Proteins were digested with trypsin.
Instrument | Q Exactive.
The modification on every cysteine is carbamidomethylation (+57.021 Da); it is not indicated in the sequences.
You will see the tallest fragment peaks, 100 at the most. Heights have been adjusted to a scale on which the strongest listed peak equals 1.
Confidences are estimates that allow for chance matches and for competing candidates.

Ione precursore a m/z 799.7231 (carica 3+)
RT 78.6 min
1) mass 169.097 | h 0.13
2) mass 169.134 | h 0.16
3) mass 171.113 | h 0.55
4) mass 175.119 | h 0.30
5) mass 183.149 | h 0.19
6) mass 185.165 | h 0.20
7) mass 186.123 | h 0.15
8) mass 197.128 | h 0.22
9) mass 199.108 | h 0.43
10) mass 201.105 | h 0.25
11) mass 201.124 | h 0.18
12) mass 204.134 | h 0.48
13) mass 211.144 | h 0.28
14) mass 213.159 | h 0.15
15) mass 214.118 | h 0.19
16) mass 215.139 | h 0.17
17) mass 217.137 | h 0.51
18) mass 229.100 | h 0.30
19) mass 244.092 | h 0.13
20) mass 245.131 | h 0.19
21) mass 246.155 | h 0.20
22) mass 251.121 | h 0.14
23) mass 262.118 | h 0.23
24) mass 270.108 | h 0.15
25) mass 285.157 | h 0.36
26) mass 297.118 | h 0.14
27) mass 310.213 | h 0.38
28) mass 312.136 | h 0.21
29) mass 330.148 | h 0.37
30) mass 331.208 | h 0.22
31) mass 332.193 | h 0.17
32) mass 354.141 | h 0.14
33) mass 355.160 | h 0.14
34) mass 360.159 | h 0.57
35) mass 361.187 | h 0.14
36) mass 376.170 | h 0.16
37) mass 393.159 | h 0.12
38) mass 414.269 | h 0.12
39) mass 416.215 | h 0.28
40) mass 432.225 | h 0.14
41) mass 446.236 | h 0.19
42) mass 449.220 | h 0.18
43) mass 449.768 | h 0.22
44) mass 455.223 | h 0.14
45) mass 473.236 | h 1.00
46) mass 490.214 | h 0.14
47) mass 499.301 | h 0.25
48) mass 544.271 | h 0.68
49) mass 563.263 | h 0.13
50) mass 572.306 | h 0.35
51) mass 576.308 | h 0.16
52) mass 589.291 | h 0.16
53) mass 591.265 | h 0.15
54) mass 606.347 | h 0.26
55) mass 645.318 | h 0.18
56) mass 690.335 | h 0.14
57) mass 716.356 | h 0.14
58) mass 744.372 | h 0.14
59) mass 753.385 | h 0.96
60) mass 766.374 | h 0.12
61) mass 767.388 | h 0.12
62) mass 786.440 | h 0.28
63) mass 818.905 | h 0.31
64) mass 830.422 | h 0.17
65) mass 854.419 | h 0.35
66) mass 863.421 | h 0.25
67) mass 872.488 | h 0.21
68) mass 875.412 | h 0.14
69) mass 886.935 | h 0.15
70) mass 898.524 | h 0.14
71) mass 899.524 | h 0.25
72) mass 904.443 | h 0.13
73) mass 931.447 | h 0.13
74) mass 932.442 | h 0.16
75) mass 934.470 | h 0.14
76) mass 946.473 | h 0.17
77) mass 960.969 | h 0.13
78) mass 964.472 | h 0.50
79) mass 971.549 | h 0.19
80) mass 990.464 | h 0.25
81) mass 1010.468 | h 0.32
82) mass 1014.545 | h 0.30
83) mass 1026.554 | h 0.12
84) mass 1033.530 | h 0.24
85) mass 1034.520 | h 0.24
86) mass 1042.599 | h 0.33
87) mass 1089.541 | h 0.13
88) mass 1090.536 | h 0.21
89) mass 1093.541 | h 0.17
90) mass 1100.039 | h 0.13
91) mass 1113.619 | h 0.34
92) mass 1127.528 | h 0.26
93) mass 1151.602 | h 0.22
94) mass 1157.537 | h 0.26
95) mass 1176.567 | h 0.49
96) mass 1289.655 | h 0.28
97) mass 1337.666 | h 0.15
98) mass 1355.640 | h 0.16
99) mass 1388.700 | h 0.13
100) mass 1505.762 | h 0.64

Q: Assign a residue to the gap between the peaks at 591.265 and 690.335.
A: That is a gap of 99.070, so it matches valine (V) (residue mass 99.068).

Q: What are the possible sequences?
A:
1) TPMFNVAMPAGEHDLTIVGPDGK (high, 99%)

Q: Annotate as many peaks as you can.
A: y5 473.24; y15^2 753.39; y15 1505.76; a2 171.11; y2 204.13; b2 199.11; b3 330.15; internal NVA 285.16; y17^2 854.42; y6 572.31; y16^2 818.91; y10 1014.55; y8 786.44; y4 416.22; y9 899.52; y20^2 1034.52; y11 1151.60; b3-18 312.14; y11^2 576.31; internal PMF 376.17; internal GPD 270.11; y2-18 186.12; y13 1337.67; b5 591.27; y15-18^2 744.37; y5-18 455.22; b6 690.34; internal PAGE 355.16; internal FNVA 432.23; internal PMFN 490.21; internal FNV 361.19; y21^2 1100.04; b17-18^2 904.44; a5 563.26; y19^2 960.97; internal MFN 393.16

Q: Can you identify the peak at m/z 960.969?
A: The ion y19^2 gives the peak at m/z 960.969; it corresponds to the last 19 residues (NVAMPAGEHDLTIVGPDGK), charge 2+.